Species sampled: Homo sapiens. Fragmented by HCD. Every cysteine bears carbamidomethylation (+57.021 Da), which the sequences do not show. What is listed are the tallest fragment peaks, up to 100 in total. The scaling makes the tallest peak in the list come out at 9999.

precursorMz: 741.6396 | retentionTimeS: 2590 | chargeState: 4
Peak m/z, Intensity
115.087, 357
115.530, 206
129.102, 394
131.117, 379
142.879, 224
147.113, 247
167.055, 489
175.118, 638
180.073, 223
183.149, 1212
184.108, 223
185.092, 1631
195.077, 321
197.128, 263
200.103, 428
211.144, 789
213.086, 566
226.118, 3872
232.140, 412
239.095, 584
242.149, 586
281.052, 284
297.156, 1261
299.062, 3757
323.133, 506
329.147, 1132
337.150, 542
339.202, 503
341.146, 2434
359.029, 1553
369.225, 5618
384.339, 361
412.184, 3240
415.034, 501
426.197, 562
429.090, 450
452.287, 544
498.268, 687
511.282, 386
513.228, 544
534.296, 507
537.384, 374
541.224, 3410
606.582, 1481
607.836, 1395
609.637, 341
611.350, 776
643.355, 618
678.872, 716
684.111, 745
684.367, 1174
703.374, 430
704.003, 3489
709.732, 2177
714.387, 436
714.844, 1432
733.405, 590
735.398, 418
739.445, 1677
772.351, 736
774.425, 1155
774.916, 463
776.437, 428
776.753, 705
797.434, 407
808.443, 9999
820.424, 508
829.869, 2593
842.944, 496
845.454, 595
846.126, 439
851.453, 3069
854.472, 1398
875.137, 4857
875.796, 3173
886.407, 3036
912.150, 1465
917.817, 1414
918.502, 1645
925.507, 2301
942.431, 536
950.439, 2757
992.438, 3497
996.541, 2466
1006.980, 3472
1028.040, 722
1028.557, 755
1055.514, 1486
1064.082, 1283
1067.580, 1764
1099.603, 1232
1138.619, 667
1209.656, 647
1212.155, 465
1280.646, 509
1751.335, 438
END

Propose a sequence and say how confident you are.
DPQAEPQAPGRPTAPGLAAAAAADKLEPPR
How sure: almost certain, 99%

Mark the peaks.
175.12 (y1+), 185.09 (a2+), 195.08 (b2-H2O+), 200.10 (QA internal), 213.09 (b2+), 226.12 (PQ internal), 242.15 (GLA internal), 297.16 (PQA internal), 323.13 (b3-H2O+), 329.15 (QAE internal), 339.20 (APGL internal), 341.15 (b3+), 369.23 (y3+), 412.18 (b4+), 426.20 (PQAE internal), 498.27 (y4+), 513.23 (a5+), 534.30 (y10++), 541.22 (b5+), 611.35 (y5+), 709.73 (y22+++), 733.41 (y23+++), 739.45 (y6+), 774.43 (y16++), 808.44 (y25+++), 851.45 (y26+++), 854.47 (y7+), 875.14 (y27+++), 917.82 (y28+++), 925.51 (y8+), 996.54 (y9+), 1064.08 (y22++), 1067.58 (y10+), 1099.60 (y23++), 1138.62 (y11+), 1209.66 (y12+), 1212.16 (y25++)

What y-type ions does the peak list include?
y1, y3, y4, y5, y6, y7, y8, y9, y10, y11, y12, y16, y22, y23, y25, y26, y27 and y28.

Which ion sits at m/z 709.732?
What appears at m/z 709.732 is y22+++, namely the last 22 residues (PGRPTAPGLAAAAAADKLEPPR), charge 3+.

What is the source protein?
Protein FAM8A1 (FAM8A1, Q9UBU6), residues 42 to 71.

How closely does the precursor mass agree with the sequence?
The theoretical m/z is 741.6388, which gives an error of +1.1 ppm.